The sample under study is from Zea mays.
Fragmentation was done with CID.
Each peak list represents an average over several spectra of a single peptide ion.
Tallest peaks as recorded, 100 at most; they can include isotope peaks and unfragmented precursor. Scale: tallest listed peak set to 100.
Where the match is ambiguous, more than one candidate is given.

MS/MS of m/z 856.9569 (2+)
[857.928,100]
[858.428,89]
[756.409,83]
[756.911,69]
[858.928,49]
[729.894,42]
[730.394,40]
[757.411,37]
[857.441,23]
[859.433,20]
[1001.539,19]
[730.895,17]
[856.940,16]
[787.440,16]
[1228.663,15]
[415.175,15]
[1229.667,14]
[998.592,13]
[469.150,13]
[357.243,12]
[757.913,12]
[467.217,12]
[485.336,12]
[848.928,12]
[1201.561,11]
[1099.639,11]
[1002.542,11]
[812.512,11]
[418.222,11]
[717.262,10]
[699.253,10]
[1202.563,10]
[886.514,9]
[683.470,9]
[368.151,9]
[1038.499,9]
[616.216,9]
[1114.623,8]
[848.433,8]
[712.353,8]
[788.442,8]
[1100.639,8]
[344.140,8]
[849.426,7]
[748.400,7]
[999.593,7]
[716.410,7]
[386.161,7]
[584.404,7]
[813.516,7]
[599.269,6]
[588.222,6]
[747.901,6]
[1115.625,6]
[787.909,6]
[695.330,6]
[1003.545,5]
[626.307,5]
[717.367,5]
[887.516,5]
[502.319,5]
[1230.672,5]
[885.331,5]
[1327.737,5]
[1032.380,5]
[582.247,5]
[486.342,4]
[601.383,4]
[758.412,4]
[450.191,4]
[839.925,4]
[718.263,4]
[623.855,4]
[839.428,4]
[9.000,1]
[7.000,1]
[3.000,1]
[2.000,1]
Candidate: SNPSVNLDVADVELLK (0.99)
Theoretical neutral mass: 1711.8992 Da; Share of listed intensity explained: 46%; Bond coverage: 10 of 15; Order not fixed by the main ion series: S1-N2, P3-S4, E13-K16
Peak assignments: int DVE at 344.140; b4-H2O at 368.151; b4 at 386.161; int ADVE at 415.175; b5-H2O at 467.217; y4 at 502.319; b6-NH3 at 582.247; b6 at 599.269; y5 at 601.383; int PSVNLD at 626.307; b7-NH3 at 695.330; b7 at 712.353; y6 at 716.410; y14-NH3++ at 747.901; y14-NH3++ isotope at 748.400; y14++ at 756.409; y14++ isotope at 756.911; y14++ 2nd isotope at 757.411; y14++ 3rd isotope at 757.913; y7 at 787.440; y7 isotope at 788.442; precursor-NH3++ at 848.433; precursor-NH3++ isotope at 848.928; precursor-NH3++ 2nd isotope at 849.426; precursor++ at 856.940; precursor++ isotope at 857.441; y8 at 886.514; y8 isotope at 887.516; y9 at 1001.539; y9 isotope at 1002.542; y9 2nd isotope at 1003.545; y10 at 1114.623; y10 isotope at 1115.625; y11 at 1228.663; y11 isotope at 1229.667; y11 2nd isotope at 1230.672; y12 at 1327.737